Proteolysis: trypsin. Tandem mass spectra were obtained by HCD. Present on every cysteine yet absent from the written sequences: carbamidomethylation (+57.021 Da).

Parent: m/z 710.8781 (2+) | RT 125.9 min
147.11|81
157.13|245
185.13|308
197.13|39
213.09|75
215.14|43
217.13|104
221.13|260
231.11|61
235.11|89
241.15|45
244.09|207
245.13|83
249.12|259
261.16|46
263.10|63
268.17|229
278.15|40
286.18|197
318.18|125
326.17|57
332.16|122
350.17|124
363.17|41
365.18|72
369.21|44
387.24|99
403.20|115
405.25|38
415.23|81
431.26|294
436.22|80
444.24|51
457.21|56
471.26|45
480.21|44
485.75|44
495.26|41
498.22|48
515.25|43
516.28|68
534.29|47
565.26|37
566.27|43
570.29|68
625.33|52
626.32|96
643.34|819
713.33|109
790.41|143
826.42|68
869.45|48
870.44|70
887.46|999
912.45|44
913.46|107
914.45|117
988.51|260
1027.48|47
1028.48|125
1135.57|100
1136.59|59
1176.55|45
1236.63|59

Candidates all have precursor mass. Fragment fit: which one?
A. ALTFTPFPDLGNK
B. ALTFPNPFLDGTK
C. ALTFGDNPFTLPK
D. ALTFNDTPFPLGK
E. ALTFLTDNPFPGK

ALTFTPFPDLGNK, candidate A.

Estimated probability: 99%
Annotated peaks: y(1) (147.11) | a(2) (157.13) | b(2) (185.13) | internal LT-H2O (197.13) | internal PD (213.09) | internal LT (215.14) | internal PF-CO (217.13) | internal TF-CO (221.13) | internal TF-H2O (231.11) | internal PF (245.13) | internal TF (249.12) | y(2) (261.16) | b(3)-H2O (268.17) | b(3) (286.18) | y(3) (318.18) | internal PDL (326.17) | internal TFT-H2O (332.16) | internal TFT (350.17) | b(4)-H2O (415.23) | y(4) (431.26) | y(8)++ (444.24) | internal PFPD (457.21) | y(9)-H2O++ (485.75) | b(5)-H2O (516.28) | b(5) (534.29) | internal PFPDL (570.29) | y(6)-H2O (625.33) | y(6)-NH3 (626.32) | y(6) (643.34) | y(7) (790.41) | y(8)-H2O (869.45) | y(8)-NH3 (870.44) | y(8) (887.46) | y(9) (988.51) | y(10) (1135.57) | y(11) (1236.63)
Another precursor seems to contribute: AGDFDSLFEASMK, 2+, precursor 709.32. Ions: b(3) (244.09) | y(2) (278.15) | y(3) (365.18) | y(4) (436.22) | y(5) (565.26) | y(8) (912.45) | y(9) (1027.48)